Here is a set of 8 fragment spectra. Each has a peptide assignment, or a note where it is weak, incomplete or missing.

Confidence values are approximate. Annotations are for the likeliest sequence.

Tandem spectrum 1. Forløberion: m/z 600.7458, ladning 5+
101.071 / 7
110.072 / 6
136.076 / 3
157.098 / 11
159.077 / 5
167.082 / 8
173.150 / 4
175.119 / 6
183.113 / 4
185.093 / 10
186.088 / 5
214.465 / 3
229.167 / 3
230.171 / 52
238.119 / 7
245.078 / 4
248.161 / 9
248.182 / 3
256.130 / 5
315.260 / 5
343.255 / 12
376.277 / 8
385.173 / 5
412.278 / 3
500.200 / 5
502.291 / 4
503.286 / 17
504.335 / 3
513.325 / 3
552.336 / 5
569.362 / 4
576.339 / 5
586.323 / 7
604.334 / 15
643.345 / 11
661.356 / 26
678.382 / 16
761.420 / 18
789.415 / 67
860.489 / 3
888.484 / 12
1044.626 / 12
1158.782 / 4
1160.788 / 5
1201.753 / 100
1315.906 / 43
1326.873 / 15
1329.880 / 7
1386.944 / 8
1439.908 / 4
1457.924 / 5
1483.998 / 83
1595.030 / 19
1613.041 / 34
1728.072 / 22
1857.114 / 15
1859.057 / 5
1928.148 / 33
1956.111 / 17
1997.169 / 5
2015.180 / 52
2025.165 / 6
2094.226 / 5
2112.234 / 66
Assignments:
376.277 → y1 +K[+229.1629]
504.335 → y2 +Q
1315.906 → y5 +PK[+229.1629]K[+229.1629]
1386.944 → y6 +A
1483.998 → y7 +P
1613.041 → y8 +E
1728.072 → y9 +D
1857.114 → y10 +E
1928.148 → y11 +A
2015.180 → y12 +S
2112.234 → y13 +P
343.255 → b1 +[+229.1629]-I
503.286 → b2 +C[+57.0215]
604.334 → b3 +T
661.356 → b4 +G
789.415 → b5 +Q
888.484 → b6 +V
1595.030 → y8-H2O
1997.169 → y12-H2O
2094.226 → y13-H2O
586.323 → b3-H2O
643.345 → b4-H2O
315.260 → a1
576.339 → a3
761.420 → a5
860.489 → a6
157.098 → int(PS-CO)
159.077 → int(TG)
167.082 → int(PS-H2O)
185.093 → int(PS)
186.088 → int(GQ)
238.119 → int(PSA-H2O)
245.078 → int(ED)
256.130 → int(PSA)
385.173 → int(PSAE)
500.200 → int(PSAED)
101.071 → imm. Q
230.171 → intact tag
Shortlist:
1. [+229.1629]-IC[+57.0215]TGQVPSAEDEPAPK[+229.1629]K[+229.1629]QK[+229.1629], 99%
Cleavages seen: 16 of 18

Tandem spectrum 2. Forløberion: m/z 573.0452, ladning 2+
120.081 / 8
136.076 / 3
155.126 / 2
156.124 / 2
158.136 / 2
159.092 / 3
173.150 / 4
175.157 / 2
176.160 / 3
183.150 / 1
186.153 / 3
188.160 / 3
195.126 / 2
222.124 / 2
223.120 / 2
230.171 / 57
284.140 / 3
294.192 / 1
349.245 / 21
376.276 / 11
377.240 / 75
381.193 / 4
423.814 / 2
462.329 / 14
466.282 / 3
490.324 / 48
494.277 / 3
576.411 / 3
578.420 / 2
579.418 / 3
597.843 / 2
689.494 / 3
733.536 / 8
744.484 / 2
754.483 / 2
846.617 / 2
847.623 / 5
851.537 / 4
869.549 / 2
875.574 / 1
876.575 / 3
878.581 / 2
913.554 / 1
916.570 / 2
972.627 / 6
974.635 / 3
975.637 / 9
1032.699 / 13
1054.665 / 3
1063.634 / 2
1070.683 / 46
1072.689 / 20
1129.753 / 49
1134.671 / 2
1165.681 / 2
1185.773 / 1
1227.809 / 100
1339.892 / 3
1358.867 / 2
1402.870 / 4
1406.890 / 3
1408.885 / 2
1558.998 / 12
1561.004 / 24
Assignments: -
Shortlist: not identified

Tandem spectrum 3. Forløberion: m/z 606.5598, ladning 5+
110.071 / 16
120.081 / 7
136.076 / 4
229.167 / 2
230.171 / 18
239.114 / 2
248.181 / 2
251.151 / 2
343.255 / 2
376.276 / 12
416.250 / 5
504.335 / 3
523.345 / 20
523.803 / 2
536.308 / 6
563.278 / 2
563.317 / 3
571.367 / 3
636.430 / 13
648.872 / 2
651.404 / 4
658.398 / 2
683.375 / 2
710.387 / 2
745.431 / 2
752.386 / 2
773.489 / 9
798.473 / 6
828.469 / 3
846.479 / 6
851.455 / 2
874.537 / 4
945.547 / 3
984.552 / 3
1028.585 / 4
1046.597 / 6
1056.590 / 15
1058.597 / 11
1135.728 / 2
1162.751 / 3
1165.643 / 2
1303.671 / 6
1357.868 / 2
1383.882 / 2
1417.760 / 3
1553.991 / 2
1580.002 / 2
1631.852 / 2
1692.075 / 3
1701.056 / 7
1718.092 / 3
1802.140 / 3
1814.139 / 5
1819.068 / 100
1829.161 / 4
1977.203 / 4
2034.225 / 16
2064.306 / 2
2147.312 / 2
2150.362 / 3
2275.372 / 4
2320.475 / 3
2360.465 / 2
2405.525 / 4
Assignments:
376.276 → y1 +K[+229.1629]
536.308 → y2 +C[+57.0215]
683.375 → y3 +F
1701.056 → b9
1814.139 → b10 +L
1977.203 → b11 +Y
2034.225 → b12 +G
2147.312 → b13 +I
2275.372 → b14 +Q
120.081 → imm. F
136.076 → imm. Y
230.171 → intact tag
Shortlist:
1. [+229.1629]-SQK[+229.1629]LVEEAK[+229.1629]LYGIQAFC[+57.0215]K[+229.1629], 98%
Cleavages seen: 9 of 17

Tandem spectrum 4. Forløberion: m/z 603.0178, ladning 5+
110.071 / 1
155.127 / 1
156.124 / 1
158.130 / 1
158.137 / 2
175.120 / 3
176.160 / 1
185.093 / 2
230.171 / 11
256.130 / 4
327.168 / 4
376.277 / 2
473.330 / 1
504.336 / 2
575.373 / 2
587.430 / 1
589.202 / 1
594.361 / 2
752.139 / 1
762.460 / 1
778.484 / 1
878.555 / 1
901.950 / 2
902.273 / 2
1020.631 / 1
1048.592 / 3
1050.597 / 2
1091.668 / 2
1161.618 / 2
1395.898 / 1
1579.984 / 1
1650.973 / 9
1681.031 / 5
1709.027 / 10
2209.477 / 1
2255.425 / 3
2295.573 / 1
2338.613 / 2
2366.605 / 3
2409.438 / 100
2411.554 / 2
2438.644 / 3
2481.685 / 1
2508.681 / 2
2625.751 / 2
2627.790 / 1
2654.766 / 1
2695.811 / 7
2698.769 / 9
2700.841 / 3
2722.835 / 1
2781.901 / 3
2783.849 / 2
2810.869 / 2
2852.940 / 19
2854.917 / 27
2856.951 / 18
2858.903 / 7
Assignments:
376.277 → y1 +K[+229.1629]
473.330 → y2 +P
230.171 → intact tag
Shortlist:
1. [+229.1629]-ASK[+229.1629]PK[+229.1629]K[+229.1629]AK[+229.1629]PVK[+229.1629]PK[+229.1629], 50%

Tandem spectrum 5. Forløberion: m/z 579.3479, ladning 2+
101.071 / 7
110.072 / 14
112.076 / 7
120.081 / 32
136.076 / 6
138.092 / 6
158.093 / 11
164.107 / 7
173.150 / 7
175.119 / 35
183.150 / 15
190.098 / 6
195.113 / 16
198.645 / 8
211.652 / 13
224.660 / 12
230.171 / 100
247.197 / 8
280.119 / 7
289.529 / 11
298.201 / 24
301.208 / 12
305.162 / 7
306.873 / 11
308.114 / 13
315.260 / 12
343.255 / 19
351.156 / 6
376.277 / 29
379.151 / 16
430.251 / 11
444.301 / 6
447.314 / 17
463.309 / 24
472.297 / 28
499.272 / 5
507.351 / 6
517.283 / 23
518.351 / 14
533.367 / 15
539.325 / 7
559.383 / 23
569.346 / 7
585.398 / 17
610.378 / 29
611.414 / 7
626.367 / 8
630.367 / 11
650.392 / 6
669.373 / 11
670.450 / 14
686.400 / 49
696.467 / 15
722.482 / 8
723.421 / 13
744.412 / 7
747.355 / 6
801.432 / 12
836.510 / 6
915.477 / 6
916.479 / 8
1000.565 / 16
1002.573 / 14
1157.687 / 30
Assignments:
175.119 → y1 +R
686.400 → y6
343.255 → b1 +[+229.1629]-I
472.297 → b2 +E
569.346 → b3 +P
723.421 → b5 +PG
836.510 → b6 +L
158.093 → y1-NH3
305.162 → y2-NH3
669.373 → y6-NH3
315.260 → a1
444.301 → a2
1157.687 → parent
120.081 → imm. F
230.171 → intact tag
Shortlist:
1. [+229.1629]-IEPPGLFR, 80%

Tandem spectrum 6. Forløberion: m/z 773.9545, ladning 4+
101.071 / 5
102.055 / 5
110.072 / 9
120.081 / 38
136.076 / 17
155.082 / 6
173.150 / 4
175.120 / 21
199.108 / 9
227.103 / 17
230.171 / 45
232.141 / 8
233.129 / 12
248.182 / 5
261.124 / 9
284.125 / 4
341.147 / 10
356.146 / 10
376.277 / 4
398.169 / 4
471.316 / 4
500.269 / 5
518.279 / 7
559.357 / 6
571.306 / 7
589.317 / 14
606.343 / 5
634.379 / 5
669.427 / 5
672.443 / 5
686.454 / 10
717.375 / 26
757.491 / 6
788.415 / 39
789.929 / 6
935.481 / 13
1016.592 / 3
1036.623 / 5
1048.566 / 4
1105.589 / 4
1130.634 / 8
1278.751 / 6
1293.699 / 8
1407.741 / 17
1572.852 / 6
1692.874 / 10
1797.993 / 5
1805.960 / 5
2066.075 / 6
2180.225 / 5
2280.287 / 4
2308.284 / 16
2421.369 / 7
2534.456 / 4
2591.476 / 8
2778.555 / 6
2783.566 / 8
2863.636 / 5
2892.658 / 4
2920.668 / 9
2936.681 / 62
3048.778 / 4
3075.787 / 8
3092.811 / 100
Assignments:
175.120 → y1 +R
559.357 → y5
672.443 → y6 +L
1036.623 → b5
1278.751 → b7 +LE
2180.225 → b13
2308.284 → b14 +Q
2421.369 → b15 +I
2534.456 → b16 +L
2591.476 → b17 +G
2280.287 → a14
3092.811 → parent
101.071 → imm. Q
102.055 → imm. E
120.081 → imm. F
230.171 → intact tag
Shortlist:
1. [+229.1629]-SSQFK[+229.1629]LETAEK[+229.1629]ENQILGITLR, 85%
Cleavages seen: 8 of 20

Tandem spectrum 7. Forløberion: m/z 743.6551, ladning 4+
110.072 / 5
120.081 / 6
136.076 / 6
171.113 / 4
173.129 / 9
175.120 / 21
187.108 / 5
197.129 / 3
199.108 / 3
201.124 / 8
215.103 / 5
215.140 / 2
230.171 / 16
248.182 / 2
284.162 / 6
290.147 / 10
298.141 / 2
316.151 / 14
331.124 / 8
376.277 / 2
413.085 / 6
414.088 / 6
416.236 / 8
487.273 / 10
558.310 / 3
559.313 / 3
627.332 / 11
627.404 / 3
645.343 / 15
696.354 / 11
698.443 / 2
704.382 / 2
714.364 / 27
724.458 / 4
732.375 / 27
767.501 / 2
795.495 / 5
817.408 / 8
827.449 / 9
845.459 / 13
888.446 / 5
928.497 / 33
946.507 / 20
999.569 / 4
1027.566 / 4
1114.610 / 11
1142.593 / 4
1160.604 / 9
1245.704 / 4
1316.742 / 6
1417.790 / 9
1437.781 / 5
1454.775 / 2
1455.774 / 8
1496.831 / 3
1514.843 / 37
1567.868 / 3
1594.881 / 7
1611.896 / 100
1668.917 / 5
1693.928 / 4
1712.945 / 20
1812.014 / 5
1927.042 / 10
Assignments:
175.120 → y1 +R
290.147 → y2 +D
817.408 → y7
888.446 → y8 +A
1245.704 → y9 +K[+229.1629]
1316.742 → y10 +A
1417.790 → y11 +T
1514.843 → y12 +P
1611.896 → y13 +P
1712.945 → y14 +T
1812.014 → y15 +V
1927.042 → y16 +D
416.236 → b2 +[+229.1629]-AD
487.273 → b3 +A
558.310 → b4 +A
645.343 → b5 +S
732.375 → b6 +S
845.459 → b7 +L
946.507 → b8 +T
1160.604 → b10 +VD
1496.831 → y12-H2O
1594.881 → y13-NH3
627.332 → b5-H2O
714.364 → b6-H2O
827.449 → b7-H2O
928.497 → b8-H2O
1027.566 → b9-H2O
1142.593 → b10-H2O
704.382 → a6
171.113 → int(TP-CO)
173.129 → int(SL-CO)
187.108 → int(VD-CO)
197.129 → int(LT-H2O)
199.108 → int(TP)
201.124 → int(SL)
215.103 → int(VD)
215.140 → int(LT)
298.141 → int(TVD-H2O)
316.151 → int(TVD)
627.404 → int(PTAK[+229.1629])
698.443 → int(PTAK[+229.1629]A)
724.458 → int(PPTAK[+229.1629])
795.495 → int(PPTAK[+229.1629]A)
230.171 → intact tag
Shortlist:
1. [+229.1629]-ADAASSLTVDVTPPTAK[+229.1629]APTTVEDR, 99%
Cleavages seen: 19 of 24

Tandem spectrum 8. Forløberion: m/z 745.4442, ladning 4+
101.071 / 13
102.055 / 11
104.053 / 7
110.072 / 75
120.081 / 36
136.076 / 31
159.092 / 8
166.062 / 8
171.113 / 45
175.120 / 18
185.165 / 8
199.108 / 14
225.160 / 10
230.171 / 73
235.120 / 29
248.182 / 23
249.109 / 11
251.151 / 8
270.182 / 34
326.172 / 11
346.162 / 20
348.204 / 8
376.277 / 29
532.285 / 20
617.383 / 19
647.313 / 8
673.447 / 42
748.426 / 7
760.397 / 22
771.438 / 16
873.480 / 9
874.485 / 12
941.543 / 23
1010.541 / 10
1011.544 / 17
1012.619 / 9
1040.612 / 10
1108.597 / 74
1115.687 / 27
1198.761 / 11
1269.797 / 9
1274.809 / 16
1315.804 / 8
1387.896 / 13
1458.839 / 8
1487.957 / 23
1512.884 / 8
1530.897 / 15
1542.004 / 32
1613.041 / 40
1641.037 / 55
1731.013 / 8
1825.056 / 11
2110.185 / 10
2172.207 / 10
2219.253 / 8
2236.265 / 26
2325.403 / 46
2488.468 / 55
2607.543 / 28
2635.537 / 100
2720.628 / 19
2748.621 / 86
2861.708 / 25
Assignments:
376.277 → y1 +K[+229.1629]
673.447 → y4 +PSL
1115.687 → b6
1315.804 → b8 +LS
1530.897 → b10 +SQ
1731.013 → b12 +LS
1512.884 → b10-H2O
101.071 → imm. Q
110.072 → imm. H
230.171 → intact tag
Shortlist:
1. [+229.1629]-VK[+229.1629]TVNDLSSQLSPLDLHPSLK[+229.1629], 85%
Cleavages seen: 6 of 20

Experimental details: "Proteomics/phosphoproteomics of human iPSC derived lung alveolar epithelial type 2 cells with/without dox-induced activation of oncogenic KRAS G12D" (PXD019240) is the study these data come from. The sample analysed here came from Homo sapiens. Human iPSC-derived alveolar epithelial type 2 cells (iAEC2s) engineered with a doxycycline-inducible oncogenic KRAS G12D cassette were used to model the earliest events of lung adenocarcinoma initiation. Dox-exposed and vehicle-exposed cells were compared by TMT-labelled deep proteomics and phosphoproteomics; all eight samples were pooled in one TMT set, so every run holds both conditions. Digested with trypsin. MS/MS acquired on Q Exactive HF-X. The software merged each recognised isotope cluster into one peak at charge 1.